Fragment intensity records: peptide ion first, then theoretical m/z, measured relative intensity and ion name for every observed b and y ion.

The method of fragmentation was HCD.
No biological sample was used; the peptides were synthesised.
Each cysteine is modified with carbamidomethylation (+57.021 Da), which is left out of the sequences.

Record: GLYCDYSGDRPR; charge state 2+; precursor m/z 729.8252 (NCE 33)
171.113: 10 = b(2)
175.119: 12 = y(1)
272.172: 40 = y(2)
334.176: 16 = b(3)
344.180: 3 = y(6)++
425.712: 100 = y(7)++
428.273: 64 = y(3)
483.225: 5 = y(8)++
494.207: 3 = b(4)
543.300: 1 = y(4)
563.241: 15 = y(9)++
600.321: 5 = y(5)
609.234: 9 = b(5)
644.772: 37 = y(10)++
687.353: 10 = y(6)
701.314: 5 = y(11)++
772.297: 3 = b(6)
850.417: 17 = y(7)
859.329: 2 = b(7)
965.444: 7 = y(8)
1031.377: 5 = b(9)
1125.474: 9 = y(9)
1187.479: 11 = b(10)
1284.531: 3 = b(11)
1288.537: 2 = y(10)

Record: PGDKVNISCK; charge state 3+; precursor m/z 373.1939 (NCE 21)
147.113: 5 = y(1)
155.081: 3 = b(2)
249.140: 4 = b(5)++
306.161: 3 = b(6)++
362.703: 3 = b(7)++
394.175: 27 = y(3)
398.203: 5 = b(4)
424.737: 7 = y(7)++
482.250: 11 = y(8)++
497.272: 3 = b(5)
507.260: 16 = y(4)
510.761: 100 = y(9)++
621.302: 15 = y(5)
720.371: 6 = y(6)

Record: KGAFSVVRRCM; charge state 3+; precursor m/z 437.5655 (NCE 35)
150.058: 1 = y(1)
186.124: 1 = b(2)
257.161: 1 = b(3)
310.089: 1 = y(2)
311.649: 1 = y(4)++
345.203: 1 = b(7)++
361.183: 1 = y(5)++
404.229: 1 = b(4)
410.718: 1 = y(6)++
423.253: 1 = b(8)++
454.234: 3 = y(7)++
466.190: 2 = y(3)
491.261: 1 = b(5)
501.304: 1 = b(9)++
527.768: 5 = y(8)++
563.286: 12 = y(9)++
590.330: 3 = b(6)
591.797: 100 = y(10)++
622.291: 1 = y(4)
907.460: 1 = y(7)

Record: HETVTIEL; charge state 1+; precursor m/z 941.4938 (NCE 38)
267.109: 100 = b(2)
368.156: 33 = b(3)
467.225: 6 = b(4)
568.273: 5 = b(5)

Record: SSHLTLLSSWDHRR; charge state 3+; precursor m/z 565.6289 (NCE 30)
175.071: 4 = b(2)
175.119: 14 = y(1)
234.643: 35 = y(3)++
292.157: 1 = y(4)++
312.130: 34 = b(3)
425.214: 11 = b(4)
428.712: 1 = y(6)++
468.279: 11 = y(3)
472.228: 4 = y(7)++
526.262: 5 = b(5)
528.770: 12 = y(8)++
583.306: 2 = y(4)
585.312: 18 = y(9)++
635.836: 100 = y(10)++
639.346: 3 = b(6)
692.378: 99 = y(11)++
760.908: 19 = y(12)++
804.424: 1 = y(13)++
943.449: 1 = y(7)
1227.600: 2 = b(11)

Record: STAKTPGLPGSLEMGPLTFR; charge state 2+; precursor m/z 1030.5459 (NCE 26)
175.119: 4 = y(1)
388.219: 37 = b(4)
489.267: 100 = b(5)
652.837: 5 = y(12)++
756.425: 42 = b(8)
786.416: 13 = y(15)++
821.434: 5 = y(7)
836.940: 23 = y(16)++
900.987: 4 = y(17)++
936.506: 4 = y(18)++
1304.667: 83 = y(12)
1571.825: 66 = y(15)
1672.873: 12 = y(16)

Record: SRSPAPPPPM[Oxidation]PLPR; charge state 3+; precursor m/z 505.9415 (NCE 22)
241.658: 2 = y(4)++
250.135: 2 = b(5)++
272.172: 1 = y(2)
298.661: 65 = b(6)++
347.188: 100 = b(7)++
363.702: 4 = y(6)++
395.714: 45 = b(8)++
412.228: 15 = y(7)++
444.240: 11 = b(9)++
460.755: 14 = y(8)++
482.309: 22 = y(4)
499.262: 88 = b(5)
509.281: 84 = y(9)++
517.758: 14 = b(10)++
596.315: 11 = b(6)
629.344: 5 = y(5)
693.368: 7 = b(7)
726.397: 59 = y(6)
790.421: 1 = b(8)
823.449: 43 = y(7)
920.502: 18 = y(8)

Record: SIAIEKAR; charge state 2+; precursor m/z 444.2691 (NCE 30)
175.119: 20 = y(1)
201.123: 34 = b(2)
246.156: 5 = y(2)
272.160: 19 = b(3)
308.692: 8 = y(5)++
344.211: 40 = y(6)++
374.251: 16 = y(3)
400.753: 5 = y(7)++
503.294: 38 = y(4)
616.378: 30 = y(5)
687.415: 100 = y(6)

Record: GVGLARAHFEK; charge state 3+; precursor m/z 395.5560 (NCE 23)
147.113: 2 = y(1)
157.097: 8 = b(2)
214.119: 1 = b(3)
276.155: 1 = y(2)
394.214: 1 = y(6)++
423.224: 1 = y(3)
429.733: 4 = y(7)++
486.275: 3 = y(8)++
514.785: 100 = y(9)++
519.778: 1 = b(10)++
564.320: 1 = y(10)++
631.320: 1 = y(5)

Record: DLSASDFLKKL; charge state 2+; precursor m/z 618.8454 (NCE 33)
132.102: 54 = y(1)
229.118: 100 = b(2)
260.197: 63 = y(2)
316.150: 32 = b(3)
387.187: 7 = b(4)
388.292: 42 = y(3)
425.755: 13 = y(7)++
461.274: 12 = y(8)++
474.219: 6 = b(5)
501.376: 9 = y(4)
504.790: 66 = y(9)++
553.298: 6 = b(10)++
561.332: 19 = y(10)++
648.444: 17 = y(5)
736.315: 5 = b(7)
763.471: 12 = y(6)
850.503: 42 = y(7)
921.540: 37 = y(8)
1008.572: 67 = y(9)
1105.589: 5 = b(10)

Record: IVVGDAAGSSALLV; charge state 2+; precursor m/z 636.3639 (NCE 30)
118.086: 35 = y(1)
213.160: 100 = b(2)
231.170: 92 = y(2)
626.351: 14 = b(7)
770.404: 18 = b(9)
857.436: 13 = b(10)
928.473: 54 = b(11)
1041.557: 37 = b(12)
1059.568: 31 = y(12)

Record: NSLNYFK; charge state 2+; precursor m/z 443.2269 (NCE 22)
147.113: 21 = y(1)
202.082: 42 = b(2)
294.181: 16 = y(2)
315.166: 12 = b(3)
342.689: 2 = y(5)++
386.205: 12 = y(6)++
429.209: 2 = b(4)
457.245: 17 = y(3)
571.287: 77 = y(4)
592.273: 3 = b(5)
684.372: 100 = y(5)
739.341: 1 = b(6)
771.404: 53 = y(6)